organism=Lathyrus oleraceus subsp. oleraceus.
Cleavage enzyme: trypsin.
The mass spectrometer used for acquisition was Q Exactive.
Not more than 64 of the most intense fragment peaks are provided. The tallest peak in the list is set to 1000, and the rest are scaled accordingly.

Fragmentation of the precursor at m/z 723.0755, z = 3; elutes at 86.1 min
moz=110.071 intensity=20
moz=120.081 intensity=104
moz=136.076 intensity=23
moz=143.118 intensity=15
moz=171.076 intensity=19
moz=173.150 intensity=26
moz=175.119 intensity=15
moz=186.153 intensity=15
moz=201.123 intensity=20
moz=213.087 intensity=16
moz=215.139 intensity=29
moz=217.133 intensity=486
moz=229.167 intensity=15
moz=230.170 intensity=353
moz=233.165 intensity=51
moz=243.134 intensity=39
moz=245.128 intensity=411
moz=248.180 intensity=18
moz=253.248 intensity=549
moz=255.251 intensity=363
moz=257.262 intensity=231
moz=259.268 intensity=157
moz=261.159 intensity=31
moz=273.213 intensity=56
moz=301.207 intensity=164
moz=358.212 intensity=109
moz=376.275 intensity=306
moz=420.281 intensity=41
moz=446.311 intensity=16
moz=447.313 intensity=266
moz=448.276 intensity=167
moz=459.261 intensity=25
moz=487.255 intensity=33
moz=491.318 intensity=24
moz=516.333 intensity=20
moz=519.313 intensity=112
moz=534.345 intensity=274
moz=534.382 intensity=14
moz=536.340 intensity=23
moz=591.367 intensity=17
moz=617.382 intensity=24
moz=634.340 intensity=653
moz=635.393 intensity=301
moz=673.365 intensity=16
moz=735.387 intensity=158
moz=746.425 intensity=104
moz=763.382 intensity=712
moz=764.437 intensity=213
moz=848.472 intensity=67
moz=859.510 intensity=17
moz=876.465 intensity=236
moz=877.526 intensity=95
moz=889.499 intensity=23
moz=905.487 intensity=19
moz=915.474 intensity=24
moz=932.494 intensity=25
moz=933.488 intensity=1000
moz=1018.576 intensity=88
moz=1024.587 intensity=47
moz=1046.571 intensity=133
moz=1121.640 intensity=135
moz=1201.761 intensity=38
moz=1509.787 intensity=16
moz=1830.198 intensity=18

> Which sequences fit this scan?
[TMT6plex]-AFADELGIPFLETSAK[TMT6plex]
Match probability: 99%

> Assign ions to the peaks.
m/z 376.275: y1
m/z 447.313: y2
m/z 534.345: y3
m/z 635.393: y4
m/z 764.437: y5
m/z 877.526: y6
m/z 1024.587: y7
m/z 1121.640: y8
m/z 301.207: b1
m/z 448.276: b2
m/z 519.313: b3
m/z 634.340: b4
m/z 763.382: b5
m/z 876.465: b6
m/z 933.488: b7
m/z 1046.571: b8
m/z 516.333: y3-18
m/z 617.382: y4-18
m/z 746.425: y5-18
m/z 859.510: y6-18
m/z 915.474: b7-18
m/z 273.213: a1
m/z 420.281: a2
m/z 491.318: a3
m/z 735.387: a5
m/z 848.472: a6
m/z 905.487: a7
m/z 1018.576: a8
m/z 215.139: EL-28 internal
m/z 217.133: PF-28 internal
m/z 233.165: FL-28 internal
m/z 243.134: EL internal
m/z 245.128: PF internal
m/z 261.159: FL internal
m/z 358.212: IPF internal
m/z 487.255: PFLE internal
m/z 120.081: imm(F)
m/z 230.170: whole tag

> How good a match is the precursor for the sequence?
The deviation from the calculated m/z of 723.0732 is +3.2 ppm.

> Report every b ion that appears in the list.
b1, b2, b3, b4, b5, b6, b7 and b8.